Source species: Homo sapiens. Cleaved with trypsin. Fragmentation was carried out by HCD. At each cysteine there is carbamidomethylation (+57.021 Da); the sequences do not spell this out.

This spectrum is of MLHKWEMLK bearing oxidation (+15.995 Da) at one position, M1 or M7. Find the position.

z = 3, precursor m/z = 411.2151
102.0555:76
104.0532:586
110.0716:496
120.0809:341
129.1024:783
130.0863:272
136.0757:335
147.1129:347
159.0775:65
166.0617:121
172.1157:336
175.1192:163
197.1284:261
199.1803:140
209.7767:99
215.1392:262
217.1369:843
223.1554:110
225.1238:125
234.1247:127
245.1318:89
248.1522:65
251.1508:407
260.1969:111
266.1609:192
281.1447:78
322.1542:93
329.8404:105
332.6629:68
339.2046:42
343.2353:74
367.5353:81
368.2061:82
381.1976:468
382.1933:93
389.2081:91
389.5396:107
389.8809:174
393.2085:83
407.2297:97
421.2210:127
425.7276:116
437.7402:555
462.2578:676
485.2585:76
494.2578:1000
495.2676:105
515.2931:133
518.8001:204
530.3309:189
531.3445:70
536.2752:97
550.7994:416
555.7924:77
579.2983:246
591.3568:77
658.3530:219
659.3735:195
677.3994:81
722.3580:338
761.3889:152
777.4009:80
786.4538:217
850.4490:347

The peptide is MLHKWEM[Oxidation]LK, with the modification on M7. Agreement with y7^2 at 494.2578, y8^2 at 550.7994 and y6 at 850.4490 is found for M7 but not for M1.

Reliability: confident, 99%
Ions assigned: 102.0555 = imm. E | 104.0532 = imm. M | 110.0716 = imm. H | 129.1024 = y1-H2O | 130.0863 = y1-NH3 | 147.1129 = y1 | 217.1369 = a2 | 245.1318 = b2 | 260.1969 = y2 | 329.8404 = y7^3 | 343.2353 = y3-CH4SO | 367.5353 = y8^3 | 382.1933 = b3 | 389.8809 = prec-CH4SO^3 | 407.2297 = y3 | 425.7276 = y6^2 | 462.2578 = y7-CH4SO^2 | 494.2578 = y7^2 | 518.8001 = y8-CH4SO^2 | 536.2752 = y4 | 550.7994 = y8^2 | 658.3530 = y5-CH4SO | 722.3580 = y5 | 786.4538 = y6-CH4SO | 850.4490 = y6